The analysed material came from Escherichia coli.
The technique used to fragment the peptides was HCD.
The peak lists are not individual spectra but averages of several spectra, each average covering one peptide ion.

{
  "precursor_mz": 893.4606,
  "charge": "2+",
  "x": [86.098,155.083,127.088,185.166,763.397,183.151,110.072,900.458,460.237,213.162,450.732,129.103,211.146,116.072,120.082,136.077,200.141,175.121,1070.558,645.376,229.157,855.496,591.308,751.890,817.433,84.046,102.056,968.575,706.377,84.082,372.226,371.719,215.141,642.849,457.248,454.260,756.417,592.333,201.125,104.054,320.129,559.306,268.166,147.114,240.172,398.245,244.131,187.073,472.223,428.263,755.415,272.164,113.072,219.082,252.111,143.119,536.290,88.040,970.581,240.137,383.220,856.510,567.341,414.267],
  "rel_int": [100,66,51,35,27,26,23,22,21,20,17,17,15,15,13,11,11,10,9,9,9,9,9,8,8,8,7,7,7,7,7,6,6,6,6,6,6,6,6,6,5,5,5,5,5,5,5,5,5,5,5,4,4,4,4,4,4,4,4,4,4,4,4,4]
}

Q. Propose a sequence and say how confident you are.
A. GPLSM(ox)TLGIHGFVPMGR [99%]

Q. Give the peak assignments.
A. 175.121 y1, 460.237 y4, 559.306 y5, 706.377 y6, 763.397 y7, 900.458 y8, 450.732 y8²⁺, 1070.558 y10, 592.333 y11²⁺, 642.849 y12²⁺, 155.083 b2, 268.166 b3, 127.088 a2, 240.172 a3, 183.151 internal PL-CO, 201.125 internal LS, 211.146 internal PL, 215.141 internal TL, 272.164 internal TLG, 86.098 immonium L/I, 104.054 immonium M, 110.072 immonium H, 120.082 immonium F